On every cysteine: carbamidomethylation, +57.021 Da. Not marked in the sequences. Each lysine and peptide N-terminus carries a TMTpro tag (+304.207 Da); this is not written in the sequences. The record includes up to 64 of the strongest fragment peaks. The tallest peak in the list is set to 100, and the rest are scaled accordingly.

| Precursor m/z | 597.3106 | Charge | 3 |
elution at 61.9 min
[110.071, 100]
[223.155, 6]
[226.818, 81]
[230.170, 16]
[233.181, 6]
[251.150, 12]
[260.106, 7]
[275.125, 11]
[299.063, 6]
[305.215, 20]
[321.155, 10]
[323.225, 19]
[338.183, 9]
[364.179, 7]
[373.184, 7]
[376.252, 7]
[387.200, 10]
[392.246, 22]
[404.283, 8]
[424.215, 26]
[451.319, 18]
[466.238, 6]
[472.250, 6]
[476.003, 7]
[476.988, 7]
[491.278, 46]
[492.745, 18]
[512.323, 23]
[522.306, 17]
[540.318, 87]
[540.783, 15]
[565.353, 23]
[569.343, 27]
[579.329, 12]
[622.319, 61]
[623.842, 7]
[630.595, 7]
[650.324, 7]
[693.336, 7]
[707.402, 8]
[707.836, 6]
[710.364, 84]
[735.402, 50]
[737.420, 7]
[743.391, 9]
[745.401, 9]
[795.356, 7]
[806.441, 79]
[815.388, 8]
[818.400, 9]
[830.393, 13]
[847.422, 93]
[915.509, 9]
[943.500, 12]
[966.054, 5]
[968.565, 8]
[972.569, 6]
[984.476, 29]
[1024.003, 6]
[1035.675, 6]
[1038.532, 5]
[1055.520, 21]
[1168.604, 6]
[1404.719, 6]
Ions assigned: y2 +YR (338.183); y3 +Q (466.238); y5 +LM (710.364); y6 +H (847.422); y6++ (424.215); y7 +H (984.476); y7++ (492.745); y8 +A (1055.520); y9 +L (1168.604); y10++ +M (650.324); y11++ +D (707.836); b1 +A (376.252); b2 +D (491.278); b3 +M (622.319); b4 +L (735.402); b5 +A (806.441); b6 +H (943.500); b6++ (472.250); b7++ +H (540.783); y2-NH3 (321.155); y5-NH3 (693.336); y6-NH3 (830.393); a4 (707.402); a6 (915.509); internal HL-CO (223.155); internal HL (251.150); internal MQ (260.106); internal HH (275.125); H immonium (110.071); cleaved tag (305.215)
Best hit: ADMLAHHLMQYR, 0.98
Elemental formula: C72[13C]7H125N21[15N]2O20S2
Bonds covered: 9 of 11
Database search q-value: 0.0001
From protein: Probable chemoreceptor glutamine deamidase CheD (cheB, Q6MQ99)
Organism: Bdellovibrio bacteriovorus
Neutral mass: 1788.910 Da
Residues whose order the peaks leave open: L8-M9, Y11-R12

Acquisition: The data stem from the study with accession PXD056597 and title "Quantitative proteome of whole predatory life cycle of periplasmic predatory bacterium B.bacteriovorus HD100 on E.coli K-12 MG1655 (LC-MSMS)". The sample derives from Bdellovibrio bacteriovorus HD100. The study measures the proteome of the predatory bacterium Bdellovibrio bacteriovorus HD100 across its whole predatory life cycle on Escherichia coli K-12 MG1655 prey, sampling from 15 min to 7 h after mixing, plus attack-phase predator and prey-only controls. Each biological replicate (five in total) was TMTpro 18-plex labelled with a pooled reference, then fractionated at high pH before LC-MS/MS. The peptides come from proteins digested with trypsin. Mass spectrometer used: Orbitrap Fusion Lumos.